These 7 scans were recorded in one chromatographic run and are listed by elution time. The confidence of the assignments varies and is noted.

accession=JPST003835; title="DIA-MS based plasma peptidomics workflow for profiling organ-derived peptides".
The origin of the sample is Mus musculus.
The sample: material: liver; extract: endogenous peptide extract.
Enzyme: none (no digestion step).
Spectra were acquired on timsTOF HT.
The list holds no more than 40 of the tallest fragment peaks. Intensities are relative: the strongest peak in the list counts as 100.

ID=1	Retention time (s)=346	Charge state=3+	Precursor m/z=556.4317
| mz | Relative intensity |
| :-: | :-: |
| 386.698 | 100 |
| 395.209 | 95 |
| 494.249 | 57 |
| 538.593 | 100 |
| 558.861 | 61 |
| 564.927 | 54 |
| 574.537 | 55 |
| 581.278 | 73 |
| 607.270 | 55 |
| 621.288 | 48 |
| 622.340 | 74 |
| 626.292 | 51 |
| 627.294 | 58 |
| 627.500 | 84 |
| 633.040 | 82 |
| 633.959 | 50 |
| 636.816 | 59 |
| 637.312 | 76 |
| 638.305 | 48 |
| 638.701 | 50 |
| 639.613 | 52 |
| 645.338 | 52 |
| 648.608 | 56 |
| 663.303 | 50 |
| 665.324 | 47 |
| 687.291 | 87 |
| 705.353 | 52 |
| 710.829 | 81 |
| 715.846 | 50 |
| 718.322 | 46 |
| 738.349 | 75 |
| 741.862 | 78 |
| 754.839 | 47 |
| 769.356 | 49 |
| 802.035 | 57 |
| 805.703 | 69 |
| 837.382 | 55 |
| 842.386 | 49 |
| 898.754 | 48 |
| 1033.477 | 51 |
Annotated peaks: -
Shortlist: no confident match

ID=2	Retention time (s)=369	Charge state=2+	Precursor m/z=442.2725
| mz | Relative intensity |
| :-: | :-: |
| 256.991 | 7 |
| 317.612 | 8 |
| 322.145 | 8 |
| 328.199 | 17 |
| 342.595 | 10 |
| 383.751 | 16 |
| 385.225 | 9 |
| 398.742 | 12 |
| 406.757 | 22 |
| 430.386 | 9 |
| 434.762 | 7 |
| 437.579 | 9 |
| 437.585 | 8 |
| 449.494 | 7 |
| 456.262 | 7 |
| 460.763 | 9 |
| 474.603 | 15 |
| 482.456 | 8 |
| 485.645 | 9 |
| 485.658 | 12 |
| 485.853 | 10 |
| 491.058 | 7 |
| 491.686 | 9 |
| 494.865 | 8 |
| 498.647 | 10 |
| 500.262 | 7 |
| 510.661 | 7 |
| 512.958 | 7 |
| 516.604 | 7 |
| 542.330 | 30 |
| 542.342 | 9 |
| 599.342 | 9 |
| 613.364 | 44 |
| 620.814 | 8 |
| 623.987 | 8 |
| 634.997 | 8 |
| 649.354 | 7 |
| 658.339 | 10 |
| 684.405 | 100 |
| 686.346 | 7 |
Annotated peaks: 328.199 = internal-KAAG; 406.757 = y9++; 542.330 = y6; 613.364 = y7; 684.405 = y8
Shortlist:
1) AKAAGKGPLA, probability 0.90
Elemental formula: C39H70N12O11; Species: Mus musculus

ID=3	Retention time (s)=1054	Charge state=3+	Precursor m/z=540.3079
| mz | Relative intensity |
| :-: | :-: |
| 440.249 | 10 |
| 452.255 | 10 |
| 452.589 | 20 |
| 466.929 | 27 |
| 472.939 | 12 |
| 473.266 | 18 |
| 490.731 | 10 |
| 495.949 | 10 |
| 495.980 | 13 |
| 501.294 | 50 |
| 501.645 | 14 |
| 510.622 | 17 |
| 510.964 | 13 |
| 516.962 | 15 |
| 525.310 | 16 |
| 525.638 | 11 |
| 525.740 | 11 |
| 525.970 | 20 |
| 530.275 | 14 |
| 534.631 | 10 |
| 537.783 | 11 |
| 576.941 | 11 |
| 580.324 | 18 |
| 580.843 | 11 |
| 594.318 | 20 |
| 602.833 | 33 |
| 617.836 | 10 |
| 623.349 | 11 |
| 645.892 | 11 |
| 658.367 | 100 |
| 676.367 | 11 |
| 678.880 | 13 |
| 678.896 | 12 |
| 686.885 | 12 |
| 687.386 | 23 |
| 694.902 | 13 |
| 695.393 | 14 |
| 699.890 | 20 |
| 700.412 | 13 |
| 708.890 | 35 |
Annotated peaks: 534.631 = precursor-NH3+++; 537.783 = b10++; 594.318 = b11++; 658.367 = b12++; 686.885 = y12-NH3++; 695.393 = y12++; 699.890 = b13-H2O++; 708.890 = b13++
Shortlist:
1) TGAREAAFRNIKTIA, probability 0.90
Elemental formula: C70H119N23O21; Species: Mus musculus

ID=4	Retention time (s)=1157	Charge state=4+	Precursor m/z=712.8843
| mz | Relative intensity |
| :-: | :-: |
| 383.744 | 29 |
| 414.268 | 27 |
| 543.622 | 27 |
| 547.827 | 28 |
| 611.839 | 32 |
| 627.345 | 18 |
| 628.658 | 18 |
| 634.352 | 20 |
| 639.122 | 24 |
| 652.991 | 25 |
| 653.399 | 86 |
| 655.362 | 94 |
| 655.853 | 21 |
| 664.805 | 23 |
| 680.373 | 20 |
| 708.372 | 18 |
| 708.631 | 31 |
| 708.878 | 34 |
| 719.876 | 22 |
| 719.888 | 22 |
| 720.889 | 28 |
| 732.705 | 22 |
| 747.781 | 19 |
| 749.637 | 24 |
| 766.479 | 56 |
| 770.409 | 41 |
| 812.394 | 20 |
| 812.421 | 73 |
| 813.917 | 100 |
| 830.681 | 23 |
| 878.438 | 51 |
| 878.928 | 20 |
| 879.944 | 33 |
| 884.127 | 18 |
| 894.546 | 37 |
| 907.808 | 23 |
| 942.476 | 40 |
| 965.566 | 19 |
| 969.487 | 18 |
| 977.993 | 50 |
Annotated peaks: -
Shortlist: no peptide assigned

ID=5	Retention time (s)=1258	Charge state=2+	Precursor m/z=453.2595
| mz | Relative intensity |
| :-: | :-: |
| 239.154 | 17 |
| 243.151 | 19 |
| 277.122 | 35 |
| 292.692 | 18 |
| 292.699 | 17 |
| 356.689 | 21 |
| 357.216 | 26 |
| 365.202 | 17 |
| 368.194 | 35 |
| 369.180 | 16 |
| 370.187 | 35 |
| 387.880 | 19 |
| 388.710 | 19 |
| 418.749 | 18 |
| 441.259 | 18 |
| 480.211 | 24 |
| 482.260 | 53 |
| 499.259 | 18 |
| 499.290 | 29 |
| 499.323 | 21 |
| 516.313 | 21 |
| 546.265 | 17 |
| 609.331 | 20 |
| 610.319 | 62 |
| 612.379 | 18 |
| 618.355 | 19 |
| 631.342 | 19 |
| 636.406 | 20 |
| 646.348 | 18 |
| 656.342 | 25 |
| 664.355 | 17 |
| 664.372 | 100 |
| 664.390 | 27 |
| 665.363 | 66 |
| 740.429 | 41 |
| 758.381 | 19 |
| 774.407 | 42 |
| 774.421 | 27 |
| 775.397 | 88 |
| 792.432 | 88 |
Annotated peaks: 277.122 = y2-NH3; 482.260 = b4-NH3; 499.290 = b4; 612.379 = b5; 646.348 = y5-H2O; 664.372 = y5; 740.429 = b6; 774.421 = y6-H2O; 775.397 = y6-NH3; 792.432 = y6
Shortlist:
1) IQKELQF, probability 0.85
Elemental formula: C42H68N10O12

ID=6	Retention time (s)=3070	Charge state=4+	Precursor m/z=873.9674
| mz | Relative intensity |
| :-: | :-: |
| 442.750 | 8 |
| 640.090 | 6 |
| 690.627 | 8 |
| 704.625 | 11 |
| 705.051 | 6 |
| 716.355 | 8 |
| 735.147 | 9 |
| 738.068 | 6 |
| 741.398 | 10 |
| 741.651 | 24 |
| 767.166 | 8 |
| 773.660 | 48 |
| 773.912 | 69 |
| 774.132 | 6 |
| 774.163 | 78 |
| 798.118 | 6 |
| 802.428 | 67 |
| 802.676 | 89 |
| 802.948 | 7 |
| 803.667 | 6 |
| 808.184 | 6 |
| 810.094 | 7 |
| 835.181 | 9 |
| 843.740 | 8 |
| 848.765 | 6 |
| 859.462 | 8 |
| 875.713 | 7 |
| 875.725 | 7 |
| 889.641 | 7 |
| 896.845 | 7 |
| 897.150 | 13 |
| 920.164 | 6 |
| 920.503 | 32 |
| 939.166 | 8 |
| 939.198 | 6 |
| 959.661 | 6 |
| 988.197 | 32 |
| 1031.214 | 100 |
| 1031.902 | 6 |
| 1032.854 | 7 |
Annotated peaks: -
Shortlist: none found

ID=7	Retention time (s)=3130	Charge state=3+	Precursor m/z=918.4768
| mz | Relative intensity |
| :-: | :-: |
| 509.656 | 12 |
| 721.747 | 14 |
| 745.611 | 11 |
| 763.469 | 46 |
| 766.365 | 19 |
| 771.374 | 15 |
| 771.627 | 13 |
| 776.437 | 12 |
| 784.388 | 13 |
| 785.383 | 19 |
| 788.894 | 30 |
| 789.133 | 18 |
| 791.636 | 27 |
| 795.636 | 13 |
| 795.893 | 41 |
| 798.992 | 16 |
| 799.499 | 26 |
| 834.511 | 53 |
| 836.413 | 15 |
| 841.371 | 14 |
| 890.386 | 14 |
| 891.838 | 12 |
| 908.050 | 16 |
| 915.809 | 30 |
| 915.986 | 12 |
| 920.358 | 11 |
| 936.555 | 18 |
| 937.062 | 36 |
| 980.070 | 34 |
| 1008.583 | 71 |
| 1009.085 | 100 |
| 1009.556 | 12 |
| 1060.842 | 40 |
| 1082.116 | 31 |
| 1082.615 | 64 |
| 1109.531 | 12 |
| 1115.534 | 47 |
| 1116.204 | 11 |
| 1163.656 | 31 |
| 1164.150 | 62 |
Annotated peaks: -
Shortlist: not identified